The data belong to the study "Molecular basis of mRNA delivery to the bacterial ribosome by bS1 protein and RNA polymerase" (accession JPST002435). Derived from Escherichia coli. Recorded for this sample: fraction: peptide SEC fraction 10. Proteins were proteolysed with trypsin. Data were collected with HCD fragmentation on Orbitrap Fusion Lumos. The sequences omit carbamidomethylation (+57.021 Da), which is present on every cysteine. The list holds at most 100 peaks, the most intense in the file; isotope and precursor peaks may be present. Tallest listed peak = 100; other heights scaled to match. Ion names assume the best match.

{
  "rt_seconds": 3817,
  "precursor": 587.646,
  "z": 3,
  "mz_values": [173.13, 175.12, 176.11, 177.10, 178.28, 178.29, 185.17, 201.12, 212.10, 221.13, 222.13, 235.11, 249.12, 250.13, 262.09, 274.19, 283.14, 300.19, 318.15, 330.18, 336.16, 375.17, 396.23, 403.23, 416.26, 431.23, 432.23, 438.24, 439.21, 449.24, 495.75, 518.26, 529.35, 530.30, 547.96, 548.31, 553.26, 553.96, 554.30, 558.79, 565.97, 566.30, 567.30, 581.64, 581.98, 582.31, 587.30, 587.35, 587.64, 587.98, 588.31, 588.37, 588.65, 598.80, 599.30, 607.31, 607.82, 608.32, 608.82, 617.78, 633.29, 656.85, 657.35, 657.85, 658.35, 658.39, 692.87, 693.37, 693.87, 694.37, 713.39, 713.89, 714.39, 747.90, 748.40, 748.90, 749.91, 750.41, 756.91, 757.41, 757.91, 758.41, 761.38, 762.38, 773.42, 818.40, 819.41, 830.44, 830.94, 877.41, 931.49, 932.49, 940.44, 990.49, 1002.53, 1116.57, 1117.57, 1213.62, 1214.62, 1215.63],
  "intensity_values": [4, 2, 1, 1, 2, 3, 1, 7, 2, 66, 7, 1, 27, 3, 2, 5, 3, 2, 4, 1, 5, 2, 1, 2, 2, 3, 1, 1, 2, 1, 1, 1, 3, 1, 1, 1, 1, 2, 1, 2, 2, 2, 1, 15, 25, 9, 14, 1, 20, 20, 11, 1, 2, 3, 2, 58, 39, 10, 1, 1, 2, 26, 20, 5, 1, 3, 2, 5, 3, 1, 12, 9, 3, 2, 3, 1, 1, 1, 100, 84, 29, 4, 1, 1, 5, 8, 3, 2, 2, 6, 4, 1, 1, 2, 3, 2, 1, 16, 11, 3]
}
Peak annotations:
int(SI-CO) 173.13
y1 175.12
int(SI) 201.12
int(PN) 212.10
a2 221.13
a2 iso1 222.13
int(FS) 235.11
b2 249.12
b2 iso1 250.13
y2 274.19
int(PNA) 283.14
int(SIV) 300.19
b3-H2O 318.15
b3 336.16
int(PNAL) 396.23
y3 403.23
b4-H2O 431.23
b4-H2O iso1 432.23
b4 449.24
y4 518.26
b5-H2O 530.30
b5 548.31
y15(3+) 553.96
y15(3+) iso1 554.30
y10(2+) 558.79
precursor-H2O(3+) 581.64
precursor-H2O(3+) iso1 581.98
precursor-H2O(3+) iso2 582.31
precursor(3+) 587.64
precursor(3+) iso1 587.98
precursor(3+) iso2 588.31
precursor(3+) iso3 588.65
y11-NH3(2+) 598.80
y11-NH3(2+) iso1 599.30
y11(2+) 607.31
y11(2+) iso1 607.82
y11(2+) iso2 608.32
y11(2+) iso3 608.82
y5 633.29
y12(2+) 656.85
y12(2+) iso1 657.35
y12(2+) iso2 657.85
y12(2+) iso3 658.35
y13(2+) 713.39
y13(2+) iso1 713.89
y13(2+) iso2 714.39
y14-H2O(2+) 747.90
y14-H2O(2+) iso1 748.40
y14-H2O(2+) iso2 748.90
y14(2+) 756.91
y14(2+) iso1 757.41
y14(2+) iso2 757.91
y14(2+) iso3 758.41
y6 761.38
y6 iso1 762.38
y7 818.40
y7 iso1 819.41
b8 830.44
y8 931.49
y8 iso1 932.49
y9 1002.53
y10 1116.57
y10 iso1 1117.57
y11 1213.62
y11 iso1 1214.62
y11 iso2 1215.63
Best match: TFSIVPNALGKDDEVR
Assignment confidence: secure, 99%
Modifications: none
Matched intensity: 90%
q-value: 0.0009
Protein: Formate acetyltransferase 1 (pflB, P09373)
Protein positions: 667-682
Protein's organism: Escherichia coli
Cleavage: one end was not made by the enzyme
Stretches of unproven order: none